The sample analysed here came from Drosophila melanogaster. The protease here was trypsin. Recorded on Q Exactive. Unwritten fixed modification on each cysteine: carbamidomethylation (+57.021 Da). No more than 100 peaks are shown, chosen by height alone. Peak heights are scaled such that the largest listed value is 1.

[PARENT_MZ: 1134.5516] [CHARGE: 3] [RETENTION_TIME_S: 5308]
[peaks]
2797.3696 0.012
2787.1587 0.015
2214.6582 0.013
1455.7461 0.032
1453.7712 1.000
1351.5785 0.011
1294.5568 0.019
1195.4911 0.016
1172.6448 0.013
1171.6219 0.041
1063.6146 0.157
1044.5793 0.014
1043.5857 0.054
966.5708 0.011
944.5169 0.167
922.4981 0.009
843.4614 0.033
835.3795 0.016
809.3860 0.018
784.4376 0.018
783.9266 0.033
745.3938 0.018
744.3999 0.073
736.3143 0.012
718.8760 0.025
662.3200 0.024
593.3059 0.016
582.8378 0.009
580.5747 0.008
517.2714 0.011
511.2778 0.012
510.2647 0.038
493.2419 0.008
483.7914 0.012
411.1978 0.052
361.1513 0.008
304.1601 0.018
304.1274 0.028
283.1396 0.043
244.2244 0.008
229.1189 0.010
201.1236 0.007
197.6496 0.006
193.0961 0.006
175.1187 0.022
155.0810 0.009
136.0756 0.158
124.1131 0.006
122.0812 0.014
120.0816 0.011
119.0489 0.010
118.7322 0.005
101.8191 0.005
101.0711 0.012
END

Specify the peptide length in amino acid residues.
Residue count: 31.

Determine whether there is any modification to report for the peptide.
Nope.

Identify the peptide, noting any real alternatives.
VEDAGTYVCEAVGYASYIPGQQVTVNLNVER
Match confidence: 0.99

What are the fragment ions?
1453.7712 → y13
944.5169 → y8
136.0756 → Imm-Y
744.3999 → y6
1043.5857 → y9
411.1978 → PGQQ internal
283.1396 → PGQ internal
510.2647 → PGQQV internal
783.9266 → y14^2
843.4614 → y7
718.8760 → y13-17^2
175.1187 → y1
1294.5568 → b12
304.1601 → y2
1195.4911 → b11
835.3795 → b8
101.0711 → Imm-Q
736.3143 → b7
517.2714 → y4
1351.5785 → b13
229.1189 → b2
155.0810 → PG internal
201.1236 → a2

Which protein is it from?
Terribly reduced optic lobes, isoform BD (trol, A0ACD4DAU3), residues 1397 to 1427.

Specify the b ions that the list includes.
b2, b7, b8, b11, b12 and b13.

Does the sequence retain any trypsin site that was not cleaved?
No.